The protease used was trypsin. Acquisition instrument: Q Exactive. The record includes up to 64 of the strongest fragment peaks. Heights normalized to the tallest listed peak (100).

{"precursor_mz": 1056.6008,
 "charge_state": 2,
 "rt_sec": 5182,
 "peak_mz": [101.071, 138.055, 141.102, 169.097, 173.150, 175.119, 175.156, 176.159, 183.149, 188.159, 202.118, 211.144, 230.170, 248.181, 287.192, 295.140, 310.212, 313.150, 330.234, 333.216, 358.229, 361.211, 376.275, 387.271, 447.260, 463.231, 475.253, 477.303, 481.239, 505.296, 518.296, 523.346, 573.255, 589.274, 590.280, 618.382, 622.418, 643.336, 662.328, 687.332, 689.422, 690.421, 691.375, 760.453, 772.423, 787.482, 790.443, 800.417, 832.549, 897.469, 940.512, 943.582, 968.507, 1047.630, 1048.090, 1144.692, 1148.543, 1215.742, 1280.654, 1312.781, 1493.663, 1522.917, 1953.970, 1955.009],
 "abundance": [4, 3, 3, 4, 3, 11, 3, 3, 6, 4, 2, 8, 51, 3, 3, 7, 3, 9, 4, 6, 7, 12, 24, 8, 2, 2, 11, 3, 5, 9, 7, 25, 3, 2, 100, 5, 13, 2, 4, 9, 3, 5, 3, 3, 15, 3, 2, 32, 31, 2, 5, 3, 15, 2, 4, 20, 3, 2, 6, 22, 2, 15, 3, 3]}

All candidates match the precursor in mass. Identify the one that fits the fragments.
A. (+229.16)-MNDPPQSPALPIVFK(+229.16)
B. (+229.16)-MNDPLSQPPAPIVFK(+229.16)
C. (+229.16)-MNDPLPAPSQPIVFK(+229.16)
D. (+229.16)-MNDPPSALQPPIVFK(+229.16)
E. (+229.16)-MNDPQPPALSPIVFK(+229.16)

It is C, (+229.16)-MNDPLPAPSQPIVFK(+229.16). The number of matched b and y ions is 10 for A, 12 for B, 16 for C, 10 for D and 10 for E.

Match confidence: almost certain
Marked peaks: Q immonium 101.07 | internal PA-CO 141.10 | internal PA 169.10 | internal PL-CO 183.15 | internal PL 211.14 | intact tag 230.17 | internal PSQ-H2O 295.14 | internal PIV 310.21 | internal PSQ 313.15 | a1 333.22 | b1 361.21 | y1 376.28 | a2 447.26 | b2 475.25 | internal PAPSQ 481.24 | y2 523.35 | b3-NH3 573.26 | b3 590.28 | y3 622.42 | b4 687.33 | a5 772.42 | b5 800.42 | y5 832.55 | b6 897.47 | a7 940.51 | y6-NH3 943.58 | b7 968.51 | y7 1047.63 | p-NH3^2 1048.09 | y8 1144.69 | b10 1280.65 | y10 1312.78 | y12 1522.92
Probable co-eluting peptide: (+229.16)-GAFLAASDQELDC(+57.02)DVLR (2+), giving y1 175.12 | b2 358.23 | y3 387.27 | b3 505.30 | b4 618.38 | y5 662.33 | b5 689.42 | b6 760.45